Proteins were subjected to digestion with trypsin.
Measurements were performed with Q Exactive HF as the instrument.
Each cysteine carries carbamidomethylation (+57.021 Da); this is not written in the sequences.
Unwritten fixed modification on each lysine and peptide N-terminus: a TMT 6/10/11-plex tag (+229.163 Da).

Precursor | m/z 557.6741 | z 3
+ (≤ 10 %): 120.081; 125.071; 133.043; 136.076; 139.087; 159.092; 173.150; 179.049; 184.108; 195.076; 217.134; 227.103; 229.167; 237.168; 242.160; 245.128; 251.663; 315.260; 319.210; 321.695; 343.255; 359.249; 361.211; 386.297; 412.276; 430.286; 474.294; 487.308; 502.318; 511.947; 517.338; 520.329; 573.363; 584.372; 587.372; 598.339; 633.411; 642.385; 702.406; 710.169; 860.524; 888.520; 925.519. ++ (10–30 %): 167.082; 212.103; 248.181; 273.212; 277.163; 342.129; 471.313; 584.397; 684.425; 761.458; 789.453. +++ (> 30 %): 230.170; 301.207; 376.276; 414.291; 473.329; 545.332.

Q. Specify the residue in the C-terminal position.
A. That is lysine (K).

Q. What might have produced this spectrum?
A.
1) ALMPFVVPNPK, 0.99

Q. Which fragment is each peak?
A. 120.081 immonium F, 184.108 internal PN-CO, 212.103 internal PN, 217.134 internal PF-CO, 230.170 cleaved tag, 237.168 y2(2+), 245.128 internal PF, 273.212 a1, 301.207 b1, 359.249 y1-NH3, 376.276 y1, 386.297 a2, 414.291 b2, 473.329 y2, 517.338 a3, 545.332 b3, 587.372 y3, 642.385 b4, 684.425 y4, 761.458 a5, 789.453 b5, 860.524 a6, 888.520 b6

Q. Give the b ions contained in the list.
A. b1, b2, b3, b4, b5 and b6.

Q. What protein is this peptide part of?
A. Fumarylacetoacetase (Fah, P35505), residues 268 to 278.

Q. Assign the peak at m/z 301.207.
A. m/z 301.207 is assigned as b1, that is, the first residue (A), charge 1+.